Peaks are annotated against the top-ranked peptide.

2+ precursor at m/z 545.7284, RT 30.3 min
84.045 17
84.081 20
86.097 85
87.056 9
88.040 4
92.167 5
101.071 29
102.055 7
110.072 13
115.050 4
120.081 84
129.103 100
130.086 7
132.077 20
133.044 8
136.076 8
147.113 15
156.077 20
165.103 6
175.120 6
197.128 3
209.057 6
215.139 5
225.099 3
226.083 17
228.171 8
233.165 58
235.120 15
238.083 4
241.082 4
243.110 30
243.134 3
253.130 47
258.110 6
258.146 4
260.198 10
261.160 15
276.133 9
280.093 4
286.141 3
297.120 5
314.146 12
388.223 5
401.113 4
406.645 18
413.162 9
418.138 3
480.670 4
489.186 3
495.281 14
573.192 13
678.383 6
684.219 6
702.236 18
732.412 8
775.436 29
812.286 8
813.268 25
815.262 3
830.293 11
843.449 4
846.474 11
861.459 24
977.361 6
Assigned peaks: 156.08: y1+, 253.13: y2+, 413.16: y3+, 573.19: y4+, 702.24: y5+, 830.29: y6+, 977.36: y7+, 489.19: y7++, 261.16: b2+, 235.12: y2-H2O+, 684.22: y5-H2O+, 812.29: y6-H2O+, 813.27: y6-NH3+, 406.65: y6-H2O++, 480.67: y7-NH3++, 233.17: a2+, 258.11: internal QE, 276.13: internal FQ, 418.14: internal QEC(cam), 84.05: imm(E-H2O), 86.10: imm(L/I), 101.07: imm(Q), 102.06: imm(E), 110.07: imm(H), 120.08: imm(F), 133.04: imm(C(cam))
Best candidate: LFQEC(cam)C(cam)PH (0.99)
Molecular formula: C46H67N13O14S2; Theoretical neutral mass: 1089.4372 Da; Precursor mass error: +4.6 ppm; Share of listed intensity explained: 55%; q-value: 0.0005; Observed mass: 1089.442 Da

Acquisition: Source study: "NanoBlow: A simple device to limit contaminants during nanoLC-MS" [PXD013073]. Sample from Mus musculus. Enzyme used for proteolysis: trypsin. These are HCD spectra acquired on Q Exactive.